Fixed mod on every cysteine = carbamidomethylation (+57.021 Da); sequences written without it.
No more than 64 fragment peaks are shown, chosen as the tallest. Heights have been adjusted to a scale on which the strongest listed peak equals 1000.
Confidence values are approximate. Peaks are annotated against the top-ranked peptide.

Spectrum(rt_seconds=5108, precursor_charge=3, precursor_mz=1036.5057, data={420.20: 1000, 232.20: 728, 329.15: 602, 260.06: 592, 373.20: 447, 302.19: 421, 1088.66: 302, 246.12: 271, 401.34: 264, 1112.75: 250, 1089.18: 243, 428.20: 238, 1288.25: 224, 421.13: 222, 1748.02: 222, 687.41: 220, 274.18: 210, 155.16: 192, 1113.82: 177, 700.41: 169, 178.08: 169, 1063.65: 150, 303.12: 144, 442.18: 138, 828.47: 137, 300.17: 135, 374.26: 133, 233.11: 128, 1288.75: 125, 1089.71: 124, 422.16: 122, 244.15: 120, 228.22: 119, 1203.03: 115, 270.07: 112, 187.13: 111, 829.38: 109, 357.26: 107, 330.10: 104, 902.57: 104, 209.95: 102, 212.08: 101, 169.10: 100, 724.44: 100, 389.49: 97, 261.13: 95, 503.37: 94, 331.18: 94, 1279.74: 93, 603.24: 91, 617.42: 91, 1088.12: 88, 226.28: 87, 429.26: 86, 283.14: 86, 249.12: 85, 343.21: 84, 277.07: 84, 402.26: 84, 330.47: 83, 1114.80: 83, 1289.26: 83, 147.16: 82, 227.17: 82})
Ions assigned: y1+ (147.16); y3+ (389.49); y4+ (503.37); y8+ (902.57); y10+ (1112.75); y15+ (1748.02); y19++ (1088.12); y23++ (1288.25); b2+ (260.06); b3+ (420.20); a2+ (232.20); y6+ or b6+ (687.41); b3+ M+1 (421.13); y10+ M+1 (1113.82)
Suggested sequence: CVCLPGFVPSDKPNYCTPLNTALNLEK
ID confidence: fairly high
Mods: only the fixed ones
Chemical formula: C136H215N35O42S3
Mass error: +0.9 ppm
Intensity explained: 35%
Bond coverage: 10 of 26
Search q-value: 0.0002
Precursor neutral mass: 3106.495 Da

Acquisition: Protein cleavage by trypsin. The fragments were produced by HCD. Fragment masses are of low resolution, good to about 0.5 m/z.